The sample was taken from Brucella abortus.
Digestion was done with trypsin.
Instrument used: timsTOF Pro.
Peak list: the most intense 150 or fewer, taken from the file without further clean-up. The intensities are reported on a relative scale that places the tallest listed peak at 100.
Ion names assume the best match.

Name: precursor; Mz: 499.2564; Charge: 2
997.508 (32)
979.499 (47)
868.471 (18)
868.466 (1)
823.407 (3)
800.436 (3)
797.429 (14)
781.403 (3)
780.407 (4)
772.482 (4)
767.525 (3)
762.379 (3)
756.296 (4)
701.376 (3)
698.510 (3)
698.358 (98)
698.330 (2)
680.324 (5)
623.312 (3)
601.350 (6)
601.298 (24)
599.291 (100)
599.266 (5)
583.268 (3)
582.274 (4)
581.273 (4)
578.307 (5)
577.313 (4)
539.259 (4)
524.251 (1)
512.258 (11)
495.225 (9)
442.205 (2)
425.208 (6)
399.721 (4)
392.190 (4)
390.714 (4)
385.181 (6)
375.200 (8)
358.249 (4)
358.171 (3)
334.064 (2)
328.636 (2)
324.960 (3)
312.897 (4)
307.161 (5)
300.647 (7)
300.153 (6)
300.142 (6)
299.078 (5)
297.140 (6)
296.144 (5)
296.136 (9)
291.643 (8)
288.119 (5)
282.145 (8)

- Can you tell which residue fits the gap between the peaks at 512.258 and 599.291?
  The residue matching the gap of 87.033 is serine (S), residue mass 87.032.

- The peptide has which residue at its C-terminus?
  R = arginine.

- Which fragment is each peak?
  m/z 282.145: b3-H2O
m/z 296.136: internal SHA
m/z 300.153: b3
m/z 358.171: y3-NH3
m/z 375.200: y3
m/z 512.258: y4
m/z 599.291: y5
m/z 623.312: b6
m/z 698.358: y6
m/z 780.407: y7-NH3
m/z 797.429: y7
m/z 868.466: y8
m/z 997.508: prec

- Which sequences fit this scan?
  EAVVSHAER
Match confidence: 0.99

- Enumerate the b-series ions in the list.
  b3 and b6.

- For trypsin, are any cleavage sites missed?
  Count: 0.

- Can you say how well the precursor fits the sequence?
  By calculation the m/z is 499.2567, which means an error of -0.6 ppm.